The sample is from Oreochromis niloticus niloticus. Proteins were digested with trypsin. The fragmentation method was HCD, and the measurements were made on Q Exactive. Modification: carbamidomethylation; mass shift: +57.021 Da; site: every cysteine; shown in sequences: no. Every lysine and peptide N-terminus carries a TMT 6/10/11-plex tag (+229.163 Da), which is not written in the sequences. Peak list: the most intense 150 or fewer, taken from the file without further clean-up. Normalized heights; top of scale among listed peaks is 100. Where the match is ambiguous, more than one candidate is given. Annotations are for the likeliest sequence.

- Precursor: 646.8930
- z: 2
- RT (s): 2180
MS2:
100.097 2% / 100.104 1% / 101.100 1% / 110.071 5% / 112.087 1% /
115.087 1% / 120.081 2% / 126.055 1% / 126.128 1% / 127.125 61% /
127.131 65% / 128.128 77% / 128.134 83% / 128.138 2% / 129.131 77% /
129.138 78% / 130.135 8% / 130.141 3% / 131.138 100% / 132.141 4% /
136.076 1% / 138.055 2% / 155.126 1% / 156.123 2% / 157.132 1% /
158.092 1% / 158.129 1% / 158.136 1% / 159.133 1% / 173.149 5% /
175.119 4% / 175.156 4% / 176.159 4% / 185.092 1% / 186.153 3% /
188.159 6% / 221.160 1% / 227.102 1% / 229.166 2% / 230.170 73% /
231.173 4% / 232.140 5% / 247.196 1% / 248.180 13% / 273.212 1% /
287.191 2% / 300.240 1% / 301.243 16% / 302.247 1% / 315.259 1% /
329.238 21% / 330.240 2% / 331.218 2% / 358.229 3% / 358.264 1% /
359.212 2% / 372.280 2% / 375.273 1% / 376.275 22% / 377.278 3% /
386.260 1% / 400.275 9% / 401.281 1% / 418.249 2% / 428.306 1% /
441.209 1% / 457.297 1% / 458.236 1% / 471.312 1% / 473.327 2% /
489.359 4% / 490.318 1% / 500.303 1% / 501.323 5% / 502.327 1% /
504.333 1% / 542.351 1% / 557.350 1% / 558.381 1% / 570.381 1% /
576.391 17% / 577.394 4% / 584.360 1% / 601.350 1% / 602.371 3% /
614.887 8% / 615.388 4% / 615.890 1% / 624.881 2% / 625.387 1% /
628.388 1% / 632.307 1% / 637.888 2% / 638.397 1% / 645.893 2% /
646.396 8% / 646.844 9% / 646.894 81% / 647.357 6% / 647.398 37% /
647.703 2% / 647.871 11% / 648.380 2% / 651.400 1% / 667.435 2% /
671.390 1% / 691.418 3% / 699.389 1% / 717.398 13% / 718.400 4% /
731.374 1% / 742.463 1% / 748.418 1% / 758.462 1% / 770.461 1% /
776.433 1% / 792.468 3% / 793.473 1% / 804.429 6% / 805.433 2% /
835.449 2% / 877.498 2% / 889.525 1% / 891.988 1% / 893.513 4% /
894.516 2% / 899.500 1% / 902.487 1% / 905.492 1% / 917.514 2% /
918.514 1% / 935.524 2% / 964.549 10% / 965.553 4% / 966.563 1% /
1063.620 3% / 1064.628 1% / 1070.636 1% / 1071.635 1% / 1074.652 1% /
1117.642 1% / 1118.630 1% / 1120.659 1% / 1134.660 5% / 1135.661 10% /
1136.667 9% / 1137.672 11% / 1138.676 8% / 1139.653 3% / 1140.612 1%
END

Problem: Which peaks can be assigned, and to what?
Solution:
y1 +K: 376.28
y2 +I: 489.36
y3 +S: 576.39
y4 +D: 691.42
y5 +T: 792.47
y6 +T: 893.51
y7 +A: 964.55
b1 +V: 329.24
b2 +A: 400.28
b3 +T: 501.32
b4 +T: 602.37
b5 +D: 717.40
b6 +S: 804.43
b7 +I: 917.51
y1-18: 358.26
y3-18: 558.38
b4-18: 584.36
b5-18: 699.39
b7-18: 899.50
a1: 301.24
a2: 372.28
a3: 473.33
a6: 776.43
p-18(2+): 637.89
p(2+): 646.89
cleaved tag: 230.17
reporter: 126.13
reporter: 127.13
reporter: 127.13
reporter: 128.13
reporter: 128.13
reporter: 128.14
reporter: 129.13
reporter: 129.14
reporter: 130.14
reporter: 130.14
reporter: 131.14
reporter M+1: 132.14
cleaved tag M+1: 231.17
a1 M+1: 302.25
b1 M+1: 330.24
y1 M+1: 377.28
b2 M+1: 401.28
b3 M+1: 502.33
y3 M+1: 577.39
p(2+) M+1: 647.40
b5 M+1: 718.40
y5 M+1: 793.47
b6 M+1: 805.43
y6 M+1: 894.52
b7 M+1: 918.51
y7 M+1: 965.55
y7 M+2: 966.56

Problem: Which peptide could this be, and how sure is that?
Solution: VATTDSIK
Reliability: 0.99
Not ruled out: nothing close
Probable co-eluting peptide: GVNTFSPEGR/2 at m/z 646.84, with y1 175.12, y2 232.14, b2 386.26, y4 458.24, b3 500.30, b4 601.35, b5 748.42, b6 835.45